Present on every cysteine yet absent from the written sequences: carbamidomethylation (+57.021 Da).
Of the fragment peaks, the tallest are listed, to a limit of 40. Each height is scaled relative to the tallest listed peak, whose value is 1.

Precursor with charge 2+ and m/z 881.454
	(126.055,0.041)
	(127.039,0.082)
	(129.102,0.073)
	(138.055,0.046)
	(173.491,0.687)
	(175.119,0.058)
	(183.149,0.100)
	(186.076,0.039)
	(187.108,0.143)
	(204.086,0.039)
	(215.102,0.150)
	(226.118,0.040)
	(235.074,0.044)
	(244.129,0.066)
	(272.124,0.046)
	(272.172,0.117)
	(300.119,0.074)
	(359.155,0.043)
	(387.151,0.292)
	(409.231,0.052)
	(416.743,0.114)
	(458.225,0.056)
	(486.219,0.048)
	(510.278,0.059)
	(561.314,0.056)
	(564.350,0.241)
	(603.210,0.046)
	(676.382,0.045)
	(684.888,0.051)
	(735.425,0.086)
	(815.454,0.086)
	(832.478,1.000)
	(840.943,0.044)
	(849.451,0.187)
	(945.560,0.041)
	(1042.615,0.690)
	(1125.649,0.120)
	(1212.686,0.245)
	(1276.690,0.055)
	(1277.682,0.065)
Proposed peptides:
1. DVDGVSM(ox)PIPPKTHPR (confident)
PTMs: oxidation on M7 | Molecular formula: C76H124N22O24S | Theoretical neutral mass: 1760.8880 Da
What each peak is: 175.119 is y1+, 272.172 is y2+, 409.231 is y3+, 510.278 is y4+, 735.425 is y6+, 832.478 is y7+, 945.560 is y8+, 1042.615 is y9+, 1276.690 is y11+, 215.102 is b2+, 387.151 is b4+, 486.219 is b5+, 815.454 is y7-NH3+, 1125.649 is y10-CH4SO+, 1212.686 is y11-CH4SO+, 187.108 is a2+, 359.155 is a4+, 458.225 is a5+, 849.451 is prec-CH4SO++, 226.118 is internal GVS-H2O, 235.074 is internal SM(ox), 244.129 is internal GVS, 272.124 is internal VDG, 561.314 is internal PPKTH

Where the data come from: Digested with trypsin. Which instrument and fragmentation? Orbitrap Fusion and HCD.